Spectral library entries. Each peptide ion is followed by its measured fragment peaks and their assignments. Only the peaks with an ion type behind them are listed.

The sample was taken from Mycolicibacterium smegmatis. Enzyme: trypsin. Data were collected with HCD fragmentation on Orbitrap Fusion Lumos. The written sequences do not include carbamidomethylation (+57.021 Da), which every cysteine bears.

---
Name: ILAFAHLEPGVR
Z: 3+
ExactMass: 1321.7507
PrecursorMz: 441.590
masses: [120.080, 175.118, 199.179, 227.174, 322.188, 428.260, 548.796, 557.301, 605.337, 670.385, 807.442, 878.481]
heights: [30, 61, 100, 29, 13, 90, 77, 55, 29, 91, 43, 33]
ion: ["immonium F", "y1", "a2", "b2", "internal-AHL", "y4", "y10 2+", "y5", "y11 2+", "y6", "y7", "y8"]
Confidence: almost certain, 99%

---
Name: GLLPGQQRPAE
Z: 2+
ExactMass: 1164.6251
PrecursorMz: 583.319
masses: [143.117, 155.081, 171.112, 283.139, 284.195, 316.149, 433.211, 441.723, 498.265, 567.299, 600.308, 728.366, 785.387, 850.483, 882.439]
heights: [6, 3, 10, 3, 5, 4, 4, 100, 13, 3, 4, 3, 11, 1, 43]
ion: ["a2", "internal-PG", "b2", "internal-PGQ", "b3", "y3", "y8-NH3 2+", "y8 2+", "y9 2+", "internal-PGQQR", "y5", "y6", "y7", "b8", "y8"]
Confidence: almost certain, 99%

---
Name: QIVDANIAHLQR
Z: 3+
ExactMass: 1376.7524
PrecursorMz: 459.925
masses: [175.118, 214.154, 242.149, 277.163, 303.177, 312.682, 369.222, 416.260, 519.277, 519.777, 553.319, 568.807, 623.312, 624.355]
heights: [68, 37, 15, 27, 21, 12, 13, 39, 35, 40, 70, 24, 40, 100]
ion: ["y1", "a2", "b2", "y4 2+", "y2", "y5 2+", "y6 2+", "y3", "y9 2+", "y9 2+ 13C", "y4", "y10 2+", "b6-H2O", "y5"]
Confidence: almost certain, 99%